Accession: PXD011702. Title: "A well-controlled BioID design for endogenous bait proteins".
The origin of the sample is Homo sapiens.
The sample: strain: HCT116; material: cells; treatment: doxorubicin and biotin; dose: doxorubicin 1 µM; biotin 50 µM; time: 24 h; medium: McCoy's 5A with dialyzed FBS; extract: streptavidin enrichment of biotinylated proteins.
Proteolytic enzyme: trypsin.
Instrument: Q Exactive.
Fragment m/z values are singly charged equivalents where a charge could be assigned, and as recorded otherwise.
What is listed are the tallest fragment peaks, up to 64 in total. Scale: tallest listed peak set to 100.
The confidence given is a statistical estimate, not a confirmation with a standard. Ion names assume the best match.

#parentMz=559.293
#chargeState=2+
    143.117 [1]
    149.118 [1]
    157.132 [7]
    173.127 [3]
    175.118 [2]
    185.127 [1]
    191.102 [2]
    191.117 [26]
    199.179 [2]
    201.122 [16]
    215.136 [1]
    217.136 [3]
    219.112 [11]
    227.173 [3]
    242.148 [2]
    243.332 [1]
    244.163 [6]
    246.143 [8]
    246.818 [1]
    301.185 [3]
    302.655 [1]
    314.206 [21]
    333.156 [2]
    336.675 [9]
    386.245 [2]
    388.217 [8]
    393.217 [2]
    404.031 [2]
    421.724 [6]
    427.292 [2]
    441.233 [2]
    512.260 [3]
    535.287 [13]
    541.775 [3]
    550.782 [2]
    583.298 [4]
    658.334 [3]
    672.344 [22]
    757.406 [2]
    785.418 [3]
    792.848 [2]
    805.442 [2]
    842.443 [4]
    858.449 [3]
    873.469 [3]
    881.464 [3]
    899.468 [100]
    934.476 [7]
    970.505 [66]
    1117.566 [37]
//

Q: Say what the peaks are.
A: 244.163 y2 | 301.185 y3 | 388.217 y4 | 535.287 y5 | 672.344 y6 | 336.675 y6^2 | 785.418 y7 | 393.217 y7^2 | 842.443 y8 | 421.724 y8^2 | 899.468 y9 | 970.505 y10 | 219.112 b2 | 333.156 b4 | 583.298 b6 | 881.464 y9-18 | 441.233 y9-18^2 | 191.117 a2 | 550.782 precursor-17^2 | 1117.566 precursor

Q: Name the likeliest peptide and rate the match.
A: FAGGLHFSGPK
Chance of being right: 0.99

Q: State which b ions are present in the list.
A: b2, b4 and b6.